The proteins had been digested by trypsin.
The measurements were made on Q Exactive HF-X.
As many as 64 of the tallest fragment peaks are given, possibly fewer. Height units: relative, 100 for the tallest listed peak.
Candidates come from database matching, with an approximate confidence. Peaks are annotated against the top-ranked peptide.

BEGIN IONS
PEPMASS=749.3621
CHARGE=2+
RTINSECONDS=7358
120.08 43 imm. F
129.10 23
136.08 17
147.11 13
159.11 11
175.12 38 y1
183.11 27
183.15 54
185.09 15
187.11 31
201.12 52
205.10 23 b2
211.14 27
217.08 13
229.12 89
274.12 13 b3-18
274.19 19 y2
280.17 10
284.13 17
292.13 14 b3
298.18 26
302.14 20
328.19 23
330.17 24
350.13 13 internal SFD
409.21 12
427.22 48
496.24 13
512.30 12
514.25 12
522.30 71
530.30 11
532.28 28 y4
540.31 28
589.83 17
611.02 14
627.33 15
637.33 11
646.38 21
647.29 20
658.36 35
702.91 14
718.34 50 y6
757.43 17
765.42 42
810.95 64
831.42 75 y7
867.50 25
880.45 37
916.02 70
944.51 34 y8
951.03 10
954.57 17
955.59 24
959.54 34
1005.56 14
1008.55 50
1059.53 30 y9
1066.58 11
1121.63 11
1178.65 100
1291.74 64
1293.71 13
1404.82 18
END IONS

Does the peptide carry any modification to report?
None to report.

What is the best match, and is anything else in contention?
FGSFDILADEEVR, confident
Looks chimeric with: LDVSPISEIIGIKDKDTFVR/3 at m/z 749.08, with b2 229.12, b3 328.19, y4 522.30, y5 637.33, y6 765.42, y7 880.45, y8 1008.55, y9 1121.63, y10 1178.65, y11 1291.74, y12 1404.82